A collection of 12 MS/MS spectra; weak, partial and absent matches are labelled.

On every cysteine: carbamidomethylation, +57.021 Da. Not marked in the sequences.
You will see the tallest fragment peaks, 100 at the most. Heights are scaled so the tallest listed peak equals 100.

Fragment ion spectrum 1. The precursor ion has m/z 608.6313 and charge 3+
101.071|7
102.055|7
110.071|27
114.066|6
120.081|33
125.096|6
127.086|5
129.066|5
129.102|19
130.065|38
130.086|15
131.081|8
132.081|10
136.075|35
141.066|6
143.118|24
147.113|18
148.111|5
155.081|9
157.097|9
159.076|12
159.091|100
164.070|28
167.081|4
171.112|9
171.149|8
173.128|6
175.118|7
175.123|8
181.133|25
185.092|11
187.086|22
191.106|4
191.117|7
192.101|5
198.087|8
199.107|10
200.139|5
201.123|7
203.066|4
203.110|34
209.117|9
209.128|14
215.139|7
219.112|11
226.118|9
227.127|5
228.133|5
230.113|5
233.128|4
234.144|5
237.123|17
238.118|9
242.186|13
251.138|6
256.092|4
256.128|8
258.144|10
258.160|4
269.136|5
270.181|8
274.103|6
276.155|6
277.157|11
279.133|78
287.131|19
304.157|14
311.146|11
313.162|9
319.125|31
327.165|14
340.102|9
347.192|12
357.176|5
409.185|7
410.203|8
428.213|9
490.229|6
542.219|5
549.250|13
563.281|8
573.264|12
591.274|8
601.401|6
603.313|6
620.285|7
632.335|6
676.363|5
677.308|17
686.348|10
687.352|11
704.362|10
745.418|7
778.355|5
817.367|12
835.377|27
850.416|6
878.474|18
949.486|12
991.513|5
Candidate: TPSAAYLWVGTGASDAEK
Estimated probability: 0.99
Theoretical neutral mass: 1822.8737 Da
Precursor mass error: -0.9 ppm
Explained intensity: 37%
Protein: Gelsolin (Gsn, Q68FP1)
Position in protein: 596-613
Organism: Rattus norvegicus
Fragment matches:
159.091 → imm. W
136.075 → imm. Y
835.377 → y(9)
129.102 → y(1)-H2O
147.113 → y(1)
677.308 → y(7)
130.086 → y(1)-NH3
327.165 → int(PSAA)
549.250 → y(5)
347.192 → y(3)
573.264 → b(6)-H2O
817.367 → y(9)-H2O
199.107 → b(2)
258.144 → a(3)
704.362 → b(7)
686.348 → b(7)-H2O
428.213 → b(5)
238.118 → int(PSA-H2O)
171.112 → a(2)
410.203 → b(5)-H2O
591.274 → b(6)
256.128 → int(PSA)
563.281 → a(6)
620.285 → y(6)
102.055 → imm. E
409.185 → y(9)-H2O 2+
490.229 → int(PSAAY)
603.313 → int(PSAAYL)
274.103 → int(ASD)
276.155 → y(2)
778.355 → y(8)
230.113 → int(SAA)
357.176 → b(4)
676.363 → a(7)
256.092 → int(ASD-H2O)

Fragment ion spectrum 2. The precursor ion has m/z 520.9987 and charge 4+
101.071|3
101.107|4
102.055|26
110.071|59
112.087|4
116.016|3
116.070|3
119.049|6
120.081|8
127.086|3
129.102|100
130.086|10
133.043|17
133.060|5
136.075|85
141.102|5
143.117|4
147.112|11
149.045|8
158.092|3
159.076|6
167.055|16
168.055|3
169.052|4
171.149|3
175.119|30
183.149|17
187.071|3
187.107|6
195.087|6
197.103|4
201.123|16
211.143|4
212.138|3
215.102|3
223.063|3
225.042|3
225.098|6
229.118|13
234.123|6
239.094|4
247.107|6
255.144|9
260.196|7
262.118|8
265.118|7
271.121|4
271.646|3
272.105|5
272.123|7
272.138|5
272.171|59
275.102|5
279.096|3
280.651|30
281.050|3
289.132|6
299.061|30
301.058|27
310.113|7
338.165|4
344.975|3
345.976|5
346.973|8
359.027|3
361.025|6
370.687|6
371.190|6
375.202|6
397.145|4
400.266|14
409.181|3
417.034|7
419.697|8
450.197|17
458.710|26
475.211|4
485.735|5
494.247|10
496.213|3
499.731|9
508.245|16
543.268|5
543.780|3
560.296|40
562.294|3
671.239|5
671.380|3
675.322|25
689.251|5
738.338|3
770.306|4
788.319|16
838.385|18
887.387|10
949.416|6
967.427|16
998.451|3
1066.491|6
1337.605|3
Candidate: KVEYSHGDVVEYDCKPR
Estimated probability: 0.99
Theoretical neutral mass: 2079.9684 Da
Precursor mass error: -1.3 ppm
Explained intensity: 58%
Protein: Complement factor H (Cfh, Q91YB6)
Position in protein: 645-661
Organism: Rattus norvegicus
Fragment matches:
136.075 → imm. Y
272.171 → y(2)
110.071 → imm. H
560.296 → y(4)
175.119 → y(1)
280.651 → y(4) 2+
458.710 → b(8) 2+
102.055 → imm. E
675.322 → y(5)
838.385 → y(6)
450.197 → b(8)-NH3 2+
133.043 → imm. C(cam)
508.245 → b(9) 2+
967.427 → y(7)
201.123 → int(VE-CO)
400.266 → y(3)
229.118 → int(VE)
499.731 → b(9)-NH3 2+
255.144 → y(2)-NH3
419.697 → y(6) 2+
272.123 → int(GDV)
310.113 → int(HGD)
1066.491 → y(8)
371.190 → int(GDVV)
225.098 → int(SH)
187.107 → int(DV-CO)
195.087 → int(HG)
289.132 → int(CK)
949.416 → y(7)-H2O
543.268 → y(4)-NH3
272.138 → y(4)-NH3 2+
475.211 → y(7)-H2O 2+
397.145 → int(SHGD)
211.143 → b(2)-NH3
101.107 → a(1)
197.103 → int(SH-CO)
112.087 → imm. R-NH3
338.165 → y(5) 2+
409.181 → int(HGDV)
279.096 → int(YD)
998.451 → b(9)-NH3
158.092 → y(1)-NH3
215.102 → int(DV)
1337.605 → y(11)

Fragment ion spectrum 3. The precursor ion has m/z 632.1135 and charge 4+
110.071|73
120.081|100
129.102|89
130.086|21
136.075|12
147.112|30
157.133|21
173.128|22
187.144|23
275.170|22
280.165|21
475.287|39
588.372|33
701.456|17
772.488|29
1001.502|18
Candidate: NPDKNVVFSPLSISAALAILSLGAK
Estimated probability: 0.90
Theoretical neutral mass: 2524.4265 Da
Precursor mass error: -0.6 ppm
Explained intensity: 70%
Fragment matches:
120.081 → imm. F
129.102 → y(1)-H2O
475.287 → y(5)
588.372 → y(6)
147.112 → y(1)
772.488 → y(8)
275.170 → y(3)
130.086 → y(1)-NH3
1001.502 → b(9)
701.456 → y(7)

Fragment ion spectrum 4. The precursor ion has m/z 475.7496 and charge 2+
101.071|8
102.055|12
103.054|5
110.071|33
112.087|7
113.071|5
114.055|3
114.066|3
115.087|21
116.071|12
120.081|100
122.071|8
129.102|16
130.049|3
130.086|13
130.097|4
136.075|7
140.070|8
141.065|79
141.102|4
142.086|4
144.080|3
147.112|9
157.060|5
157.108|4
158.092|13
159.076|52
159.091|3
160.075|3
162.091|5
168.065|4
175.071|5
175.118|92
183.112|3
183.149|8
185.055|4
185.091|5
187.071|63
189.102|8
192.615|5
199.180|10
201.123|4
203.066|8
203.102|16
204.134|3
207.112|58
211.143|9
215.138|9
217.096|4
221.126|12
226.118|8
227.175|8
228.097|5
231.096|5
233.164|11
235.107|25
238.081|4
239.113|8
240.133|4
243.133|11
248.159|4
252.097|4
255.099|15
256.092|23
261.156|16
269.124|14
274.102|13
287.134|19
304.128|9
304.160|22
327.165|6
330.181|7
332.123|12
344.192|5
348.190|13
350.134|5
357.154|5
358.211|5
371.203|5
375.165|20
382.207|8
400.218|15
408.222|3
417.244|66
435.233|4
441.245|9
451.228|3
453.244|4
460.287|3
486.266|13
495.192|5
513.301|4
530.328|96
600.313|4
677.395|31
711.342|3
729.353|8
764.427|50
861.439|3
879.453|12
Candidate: ADSFLLER
Estimated probability: 0.99
Theoretical neutral mass: 949.4869 Da
Precursor mass error: -2.4 ppm
Explained intensity: 63%
Fragment matches:
120.081 → imm. F
530.328 → y(4)
175.118 → y(1)
417.244 → y(3)
187.071 → b(2)
207.112 → int(SF-CO)
159.076 → a(2)
764.427 → y(6)
677.395 → y(5)
235.107 → int(SF)
256.092 → b(3)-H2O
304.160 → y(2)
287.134 → y(2)-NH3
261.156 → int(FL)
400.218 → y(3)-NH3
348.190 → int(SFL)
158.092 → y(1)-NH3
274.102 → b(3)
332.123 → int(DSF-H2O)
102.055 → imm. E
879.453 → y(7)
233.164 → int(FL-CO)
243.133 → int(LE)
199.180 → int(LL-CO)
215.138 → int(LE-CO)
203.066 → int(DS)
227.175 → int(LL)
112.087 → imm. R-NH3
330.181 → int(SFL-H2O)
350.134 → int(DSF)
175.071 → int(DS-CO)
513.301 → y(4)-NH3
157.108 → y(1)-H2O
185.055 → int(DS-H2O)
217.096 → int(SF-H2O)
861.439 → y(7)-H2O

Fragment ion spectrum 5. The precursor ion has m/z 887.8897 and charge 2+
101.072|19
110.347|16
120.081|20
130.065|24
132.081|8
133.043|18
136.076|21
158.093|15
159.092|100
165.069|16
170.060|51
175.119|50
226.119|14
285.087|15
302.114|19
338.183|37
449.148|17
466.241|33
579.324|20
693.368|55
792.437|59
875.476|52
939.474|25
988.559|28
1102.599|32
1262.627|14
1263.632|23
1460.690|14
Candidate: WDM[Oxidation]CNLM[Oxidation]VNLQYR
Estimated probability: 0.99
Theoretical neutral mass: 1773.7637 Da
Precursor mass error: +0.7 ppm
Explained intensity: 75%
Fragment matches:
159.092 → imm. W
792.437 → y(6)
693.368 → y(5)
875.476 → y(7)-CH4SO
175.119 → y(1)
338.183 → y(2)
466.241 → y(3)
1102.599 → y(9)-CH4SO
988.559 → y(8)-CH4SO
939.474 → y(7)
136.076 → imm. Y
579.324 → y(4)
101.072 → imm. Q
302.114 → b(2)
133.043 → imm. C(cam)
449.148 → b(3)
158.093 → y(1)-NH3
1262.627 → y(10)-CH4SO

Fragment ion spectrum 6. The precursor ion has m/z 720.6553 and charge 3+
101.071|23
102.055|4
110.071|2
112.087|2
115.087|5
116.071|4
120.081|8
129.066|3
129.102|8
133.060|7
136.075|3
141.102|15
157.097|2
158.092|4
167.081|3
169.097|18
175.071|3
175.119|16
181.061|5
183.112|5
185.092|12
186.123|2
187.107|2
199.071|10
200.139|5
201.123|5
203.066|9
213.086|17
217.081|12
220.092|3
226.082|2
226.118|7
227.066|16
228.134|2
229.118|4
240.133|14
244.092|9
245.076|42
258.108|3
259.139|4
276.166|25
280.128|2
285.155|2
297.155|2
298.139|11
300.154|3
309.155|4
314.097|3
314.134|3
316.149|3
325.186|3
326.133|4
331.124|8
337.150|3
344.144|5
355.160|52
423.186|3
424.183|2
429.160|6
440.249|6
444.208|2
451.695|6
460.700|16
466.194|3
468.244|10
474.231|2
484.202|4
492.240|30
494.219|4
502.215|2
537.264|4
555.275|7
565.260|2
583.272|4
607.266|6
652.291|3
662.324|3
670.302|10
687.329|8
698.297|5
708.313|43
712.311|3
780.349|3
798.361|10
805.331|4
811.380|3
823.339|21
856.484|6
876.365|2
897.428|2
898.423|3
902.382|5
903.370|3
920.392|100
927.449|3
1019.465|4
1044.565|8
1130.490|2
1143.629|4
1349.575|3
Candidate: EDVPAADLSDQVPDTDSETR
Estimated probability: 0.99
Theoretical neutral mass: 2158.9502 Da
Precursor mass error: -2.8 ppm
Explained intensity: 79%
Protein: Complement C3 (C3, A6KQR3)
Position in protein: 960-979
Organism: Rattus norvegicus
Fragment matches:
920.392 → y(8)
355.160 → int(PAAD)
708.313 → y(6)
245.076 → b(2)
492.240 → y(4)
276.166 → y(2)
101.071 → imm. Q
823.339 → y(7)
169.097 → int(PA)
213.086 → int(PD)
227.066 → b(2)-H2O
175.119 → y(1)
460.700 → y(8) 2+
141.102 → int(PA-CO)
240.133 → int(PAA)
185.092 → int(PD-CO)
217.081 → a(2)
468.244 → int(PAADL)
670.302 → a(7)
244.092 → int(DQ)
203.066 → int(SD)
331.124 → int(SDQ)
555.275 → a(6)
607.266 → y(5)
451.695 → y(8)-H2O 2+
429.160 → int(PDTD)
698.297 → b(7)
201.123 → int(LS)
200.139 → int(QV-CO)
344.144 → b(3)
902.382 → y(8)-H2O
183.112 → int(LS-H2O)
494.219 → b(5)-H2O
805.331 → y(7)-H2O
102.055 → a(1)
229.118 → int(DL)
1019.465 → y(9)
259.139 → y(2)-NH3
158.092 → y(1)-NH3
326.133 → b(3)-H2O
583.272 → b(6)
258.108 → int(AAD)
316.149 → a(3)
903.370 → y(8)-NH3
300.154 → int(ADL)
314.134 → int(PDT)
325.186 → int(QVP)
811.380 → b(8)
780.349 → y(14)-H2O 2+
175.071 → int(SD-CO)
1349.575 → y(12)
423.186 → b(4)-H2O
565.260 → b(6)-H2O
444.208 → int(LSDQ)
112.087 → imm. R-NH3
228.134 → int(QV)
1130.490 → y(10)-NH3
474.231 → y(4)-H2O

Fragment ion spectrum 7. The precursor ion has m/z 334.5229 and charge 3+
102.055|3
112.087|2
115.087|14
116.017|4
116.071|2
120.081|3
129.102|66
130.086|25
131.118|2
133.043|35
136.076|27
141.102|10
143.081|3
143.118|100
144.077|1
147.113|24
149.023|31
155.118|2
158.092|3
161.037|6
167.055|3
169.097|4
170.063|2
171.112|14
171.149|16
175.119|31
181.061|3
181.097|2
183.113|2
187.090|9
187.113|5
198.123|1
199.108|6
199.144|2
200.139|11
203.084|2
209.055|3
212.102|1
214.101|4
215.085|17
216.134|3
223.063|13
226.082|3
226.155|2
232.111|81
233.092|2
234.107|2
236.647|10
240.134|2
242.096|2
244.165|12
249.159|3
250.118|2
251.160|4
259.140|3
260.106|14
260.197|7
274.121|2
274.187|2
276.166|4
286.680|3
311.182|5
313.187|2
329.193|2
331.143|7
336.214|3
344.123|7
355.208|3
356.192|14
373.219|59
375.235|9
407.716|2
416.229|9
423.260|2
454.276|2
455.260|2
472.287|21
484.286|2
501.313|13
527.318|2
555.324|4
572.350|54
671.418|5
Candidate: GLCVAKPTR
Estimated probability: 0.99
Theoretical neutral mass: 1000.5488 Da
Precursor mass error: -1.9 ppm
Explained intensity: 42%
Fragment matches:
143.118 → a(2)
373.219 → y(3)
572.350 → y(5)
133.043 → imm. C(cam)
175.119 → y(1)
171.112 → b(2)
356.192 → y(3)-NH3
501.313 → y(4)
416.229 → y(7) 2+
331.143 → b(3)
671.418 → y(6)
187.113 → y(3) 2+
276.166 → y(2)
555.324 → y(5)-NH3
251.160 → y(4) 2+
355.208 → y(3)-H2O
336.214 → y(6) 2+
259.140 → y(2)-NH3
158.092 → y(1)-NH3
286.680 → y(5) 2+
112.087 → imm. R-NH3
407.716 → y(7)-NH3 2+
484.286 → y(4)-NH3

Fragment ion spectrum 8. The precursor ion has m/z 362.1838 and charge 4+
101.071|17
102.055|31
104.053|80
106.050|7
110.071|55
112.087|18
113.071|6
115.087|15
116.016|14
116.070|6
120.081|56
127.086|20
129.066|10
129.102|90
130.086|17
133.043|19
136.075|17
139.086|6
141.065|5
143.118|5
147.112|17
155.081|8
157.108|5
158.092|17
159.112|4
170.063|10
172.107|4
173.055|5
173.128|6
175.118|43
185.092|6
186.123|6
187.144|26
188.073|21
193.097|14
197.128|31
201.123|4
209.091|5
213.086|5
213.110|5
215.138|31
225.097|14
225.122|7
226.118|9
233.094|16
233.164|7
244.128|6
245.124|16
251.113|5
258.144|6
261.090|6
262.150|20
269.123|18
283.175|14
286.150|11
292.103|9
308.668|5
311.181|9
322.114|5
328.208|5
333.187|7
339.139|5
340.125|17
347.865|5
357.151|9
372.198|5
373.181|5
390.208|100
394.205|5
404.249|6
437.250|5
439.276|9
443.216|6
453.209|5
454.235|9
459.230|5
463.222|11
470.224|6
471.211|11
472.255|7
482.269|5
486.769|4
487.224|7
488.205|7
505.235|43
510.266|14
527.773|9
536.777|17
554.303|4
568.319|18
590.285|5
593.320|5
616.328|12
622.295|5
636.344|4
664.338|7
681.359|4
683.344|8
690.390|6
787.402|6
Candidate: MELERPGKDGASR
Estimated probability: 0.99
Theoretical neutral mass: 1444.7093 Da
Precursor mass error: -2.2 ppm
Explained intensity: 37%
Fragment matches:
390.208 → y(4)
104.053 → imm. M
505.235 → y(5)
175.118 → y(1)
102.055 → imm. E
262.150 → y(2)
112.087 → imm. R-NH3
158.092 → y(1)-NH3
536.777 → y(10) 2+
245.124 → y(2)-NH3
233.094 → a(2)
283.175 → int(PGK)
439.276 → int(RPGK)
527.773 → y(10)-H2O 2+
311.181 → int(RPG)
488.205 → y(5)-NH3
333.187 → y(3)
472.255 → y(9) 2+
487.224 → y(5)-H2O
261.090 → b(2)
787.402 → y(8)
593.320 → y(11) 2+
157.108 → y(1)-H2O
372.198 → y(4)-H2O
373.181 → y(4)-NH3
394.205 → y(8) 2+

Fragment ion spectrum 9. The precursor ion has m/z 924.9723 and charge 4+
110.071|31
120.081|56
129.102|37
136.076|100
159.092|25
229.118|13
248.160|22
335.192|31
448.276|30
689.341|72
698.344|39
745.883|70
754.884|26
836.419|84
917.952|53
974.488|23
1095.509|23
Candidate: VSDAHLDRVETATIYYLVLDVVESDCWVLSTK
Estimated probability: 0.90
Theoretical neutral mass: 3695.8393 Da
Precursor mass error: +5.6 ppm
Explained intensity: 92%
Protein: Histidine-rich glycoprotein (Hrg, Q99PS8)
Position in protein: 53-84
Organism: Rattus norvegicus
Fragment matches:
136.076 → imm. Y
836.419 → b(15) 2+
689.341 → b(13)-H2O 2+
745.883 → b(14)-H2O 2+
917.952 → b(16) 2+
698.344 → b(13) 2+
129.102 → y(1)-H2O
335.192 → y(3)
110.071 → imm. H
448.276 → y(4)
754.884 → b(14) 2+
159.092 → y(3)-H2O 2+
974.488 → b(17) 2+
1095.509 → y(9)
248.160 → y(2)
229.118 → int(LD)

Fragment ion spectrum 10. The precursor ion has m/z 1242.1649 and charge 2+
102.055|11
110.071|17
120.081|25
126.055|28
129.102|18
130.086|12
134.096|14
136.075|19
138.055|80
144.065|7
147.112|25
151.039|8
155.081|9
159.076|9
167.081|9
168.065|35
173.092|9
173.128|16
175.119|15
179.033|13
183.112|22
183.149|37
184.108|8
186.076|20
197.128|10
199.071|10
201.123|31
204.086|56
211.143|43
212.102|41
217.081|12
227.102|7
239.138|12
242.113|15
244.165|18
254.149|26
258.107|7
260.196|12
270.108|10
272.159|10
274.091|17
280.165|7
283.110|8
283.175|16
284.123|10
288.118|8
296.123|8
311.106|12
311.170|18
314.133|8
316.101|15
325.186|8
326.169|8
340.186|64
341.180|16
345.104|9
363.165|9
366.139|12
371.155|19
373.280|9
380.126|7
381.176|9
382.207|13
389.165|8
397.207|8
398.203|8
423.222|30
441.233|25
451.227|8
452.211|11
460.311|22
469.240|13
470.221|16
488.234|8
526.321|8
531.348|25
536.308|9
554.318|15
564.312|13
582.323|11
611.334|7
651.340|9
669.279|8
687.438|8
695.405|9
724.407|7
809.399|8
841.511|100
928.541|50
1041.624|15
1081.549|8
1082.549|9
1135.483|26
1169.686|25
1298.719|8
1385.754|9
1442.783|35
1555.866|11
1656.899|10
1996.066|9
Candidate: VTASEPLETLGSEGALSPGGVASLLK
Estimated probability: 0.99
Theoretical neutral mass: 2482.3166 Da
Precursor mass error: -0.6 ppm
Explained intensity: 49%
Fragment matches:
841.511 → y(9)
340.186 → int(EPL)
928.541 → y(10)
212.102 → int(PGG)
1442.783 → y(16)
201.123 → b(2)
254.149 → b(3)-H2O
441.233 → int(PLET)
1169.686 → y(13)
147.112 → y(1)
531.348 → y(5)
183.112 → b(2)-H2O
460.311 → y(4)
244.165 → a(3)
129.102 → y(1)-H2O
311.170 → int(PGGV)
173.128 → a(2)
470.221 → b(5)-H2O
341.180 → b(4)-H2O
1041.624 → y(11)
554.318 → int(PLETL)
242.113 → int(SPG)
469.240 → int(PGGVAS)
382.207 → int(PGGVA)
260.196 → y(2)
130.086 → y(1)-NH3
102.055 → imm. E
1555.866 → y(17)
272.159 → b(3)
270.108 → int(ASE-H2O)
1656.899 → y(18)
373.280 → y(3)
1996.066 → y(21)
1385.754 → y(15)
288.118 → int(ASE)
389.165 → int(TASE)
687.438 → y(7)
1298.719 → y(14)
296.123 → int(SEP-H2O)
488.234 → b(5)
809.399 → b(8)-H2O
314.133 → int(SEP)
611.334 → int(PLETLG)
258.107 → int(EGA)

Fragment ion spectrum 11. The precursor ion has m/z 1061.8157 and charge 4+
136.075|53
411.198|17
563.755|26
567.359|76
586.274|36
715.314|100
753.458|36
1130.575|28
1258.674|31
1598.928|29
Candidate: NRWEEPGQQLYNVEATSYALLALLLLKDFDSVPPVVR
Estimated probability: 0.60
Fragment matches:
715.314 → b(5)
567.359 → y(5)
136.075 → imm. Y
586.274 → b(4)
753.458 → y(7)
1258.674 → y(11)
1130.575 → y(10)
411.198 → int(PGQQ)

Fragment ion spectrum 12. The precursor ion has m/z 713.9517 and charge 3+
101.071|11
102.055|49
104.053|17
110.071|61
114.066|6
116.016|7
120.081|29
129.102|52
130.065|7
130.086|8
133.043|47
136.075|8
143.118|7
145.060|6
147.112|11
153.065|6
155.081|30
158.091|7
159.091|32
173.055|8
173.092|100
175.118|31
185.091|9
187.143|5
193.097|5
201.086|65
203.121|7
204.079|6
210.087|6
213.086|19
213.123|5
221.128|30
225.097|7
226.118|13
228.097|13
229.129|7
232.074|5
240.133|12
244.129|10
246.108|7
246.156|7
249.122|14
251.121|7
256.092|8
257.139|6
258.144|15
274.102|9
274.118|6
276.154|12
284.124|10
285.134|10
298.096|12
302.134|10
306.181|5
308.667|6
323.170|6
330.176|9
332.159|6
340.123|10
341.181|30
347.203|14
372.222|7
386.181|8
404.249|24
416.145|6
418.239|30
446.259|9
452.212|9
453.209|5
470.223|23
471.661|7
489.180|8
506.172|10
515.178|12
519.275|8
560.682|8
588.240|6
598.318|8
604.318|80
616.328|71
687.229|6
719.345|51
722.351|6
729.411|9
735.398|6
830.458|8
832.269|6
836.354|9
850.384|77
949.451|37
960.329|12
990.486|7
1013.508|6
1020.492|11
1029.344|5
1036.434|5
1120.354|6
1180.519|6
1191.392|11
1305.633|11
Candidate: DGTTCHCQCAVMDWATAR
Estimated probability: 0.99
Theoretical neutral mass: 2138.8390 Da
Precursor mass error: -2.7 ppm
Explained intensity: 40%
Protein: Resistin-like gamma (Retnlg, G3V686)
Position in protein: 89-106
Organism: Rattus norvegicus
Fragment matches:
604.318 → y(5)
850.384 → y(7)
110.071 → imm. H
719.345 → y(6)
133.043 → imm. C(cam)
949.451 → y(8)
159.091 → imm. W
175.118 → y(1)
418.239 → y(4)
104.053 → imm. M
347.203 → y(3)
226.118 → int(ATA-H2O)
960.329 → b(8)
101.071 → imm. Q
1020.492 → y(9)
1191.392 → b(10)
244.129 → int(ATA)
330.176 → y(3)-NH3
274.102 → b(3)
173.055 → b(2)
256.092 → b(3)-H2O
560.682 → b(9) 2+
246.156 → y(2)
158.091 → y(1)-NH3
471.661 → b(8)-H2O 2+
246.108 → a(3)
229.129 → y(2)-NH3
145.060 → a(2)
832.269 → b(7)
1180.519 → y(10)
1120.354 → b(9)

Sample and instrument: The analysed material came from Rattus norvegicus. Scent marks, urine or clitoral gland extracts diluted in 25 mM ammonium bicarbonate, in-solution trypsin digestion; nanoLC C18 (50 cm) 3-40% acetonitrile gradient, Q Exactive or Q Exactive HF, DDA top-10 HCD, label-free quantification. Digested with trypsin.